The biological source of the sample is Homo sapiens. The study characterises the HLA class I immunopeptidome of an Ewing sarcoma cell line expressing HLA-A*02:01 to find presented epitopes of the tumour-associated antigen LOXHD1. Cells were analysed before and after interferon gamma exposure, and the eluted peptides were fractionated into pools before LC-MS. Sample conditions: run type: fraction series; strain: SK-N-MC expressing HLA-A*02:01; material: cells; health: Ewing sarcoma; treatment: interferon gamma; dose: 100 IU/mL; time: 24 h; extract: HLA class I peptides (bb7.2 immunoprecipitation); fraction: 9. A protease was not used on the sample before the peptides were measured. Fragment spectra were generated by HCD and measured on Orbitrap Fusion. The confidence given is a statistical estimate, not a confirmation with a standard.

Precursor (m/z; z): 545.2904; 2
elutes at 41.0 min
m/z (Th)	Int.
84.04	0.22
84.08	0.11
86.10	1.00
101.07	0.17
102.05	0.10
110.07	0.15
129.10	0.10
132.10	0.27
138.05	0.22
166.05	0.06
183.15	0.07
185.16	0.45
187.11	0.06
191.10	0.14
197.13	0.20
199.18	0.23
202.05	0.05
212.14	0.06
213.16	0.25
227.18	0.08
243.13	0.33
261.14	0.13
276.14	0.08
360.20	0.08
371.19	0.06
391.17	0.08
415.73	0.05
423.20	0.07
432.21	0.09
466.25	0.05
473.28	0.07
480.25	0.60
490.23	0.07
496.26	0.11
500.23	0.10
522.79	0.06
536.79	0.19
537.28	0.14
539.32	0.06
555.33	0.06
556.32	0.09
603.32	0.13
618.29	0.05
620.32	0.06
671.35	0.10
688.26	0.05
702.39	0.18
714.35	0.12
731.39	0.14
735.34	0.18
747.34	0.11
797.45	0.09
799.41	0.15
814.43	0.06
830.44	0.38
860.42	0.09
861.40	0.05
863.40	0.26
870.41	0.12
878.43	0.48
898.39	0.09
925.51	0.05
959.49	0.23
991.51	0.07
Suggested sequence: LLQDM[Oxidation]GQRL, confident
Modified residues: oxidation on M5
Formula: C45H80N14O15S
Theoretical neutral mass: 1088.5648 Da
Error: +1.3 ppm
Bonds covered: 5 of 8
Protein match: Cyclin-T1 (CCNT1, O60563)
Residues: 44-52
Species: Homo sapiens
Precursor neutral mass: 1088.566 Da
Order taken from the database: G6-R8
Fragment annotation: 84.04 (imm Q-17); 86.10 (imm L/I); 101.07 (imm Q); 132.10 (y1); 199.18 (a2); 227.18 (b2); 423.20 (y7-18^2); 432.21 (y7^2); 473.28 (y4); 556.32 (y5-64); 620.32 (y5); 671.35 (y6-64); 735.34 (y6); 799.41 (y7-64); 863.40 (y7)
Likely interfering peptide: VLM[Oxidation]KDVQEI/2 at m/z 545.79, with 213.16 (b2); 261.14 (y2); 360.20 (b3); 603.32 (b5); 702.39 (b6); 731.39 (y6); 830.44 (b7); 878.43 (y7); 959.49 (b8); 991.51 (y8)